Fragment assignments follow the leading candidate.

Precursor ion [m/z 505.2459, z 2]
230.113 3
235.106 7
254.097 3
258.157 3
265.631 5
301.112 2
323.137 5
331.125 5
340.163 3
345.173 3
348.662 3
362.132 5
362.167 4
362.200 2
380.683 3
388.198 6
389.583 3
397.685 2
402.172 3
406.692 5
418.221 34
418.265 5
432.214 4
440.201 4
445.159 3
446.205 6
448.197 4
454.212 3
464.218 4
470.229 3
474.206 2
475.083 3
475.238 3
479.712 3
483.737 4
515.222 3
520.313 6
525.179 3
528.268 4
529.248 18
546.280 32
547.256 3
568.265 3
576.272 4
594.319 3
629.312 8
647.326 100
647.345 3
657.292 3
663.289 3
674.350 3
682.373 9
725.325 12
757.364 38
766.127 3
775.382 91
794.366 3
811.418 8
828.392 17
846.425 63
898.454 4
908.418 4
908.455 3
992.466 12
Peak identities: [(230.113, "internal QT"), (235.106, "b2"), (388.198, "y6++"), (418.221, "y3"), (446.205, "b4-H2O"), (464.218, "b4"), (528.268, "y4-H2O"), (529.248, "y4-NH3"), (546.280, "y4"), (629.312, "y5-H2O"), (647.326, "y5"), (757.364, "y6-H2O"), (775.382, "y6"), (846.425, "y7")]
Possible identities:
- YAQTQGWR (confidence 0.99)
PTMs: none
Molecular formula: C45H64N14O13
Calculated monoisotopic mass: 1008.4777 Da
Intensity explained: 67%
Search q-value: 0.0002
Protein match: Peptide chain release factor 1 (prfA, Q9A9V5)
Position in protein: 134-141
Observed mass: 1008.477 Da

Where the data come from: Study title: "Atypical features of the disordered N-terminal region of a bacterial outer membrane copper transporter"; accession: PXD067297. Biological source: Caulobacter vibrioides NA1000. Sample conditions: strain: NA1000; medium: PYE. Proteolytic enzyme: trypsin. The data come from timsTOF Pro.